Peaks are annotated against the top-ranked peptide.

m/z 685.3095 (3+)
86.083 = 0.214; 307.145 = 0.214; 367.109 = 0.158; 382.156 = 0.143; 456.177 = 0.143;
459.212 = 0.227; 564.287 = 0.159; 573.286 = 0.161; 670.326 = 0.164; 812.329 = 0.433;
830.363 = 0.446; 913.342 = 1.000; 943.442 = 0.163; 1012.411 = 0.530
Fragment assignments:
m/z 307.145: y2 +C[Carbamidomethyl]K
m/z 913.342: y7
m/z 1012.411: y8 +V
m/z 830.363: b8
m/z 943.442: b9 +L
m/z 459.212: internal IEES
Putative IDs:
1) QIEESGADLVVTDC[Carbamidomethyl]ETC[Carbamidomethyl]K, fairly confident, 90%
Backbone bonds with an ion: 5 of 17
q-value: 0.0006
Precursor neutral mass: 2052.907 Da

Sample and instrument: The sample originates from Escherichia coli. Protease: trypsin. Source instrument: TripleTOF 5600.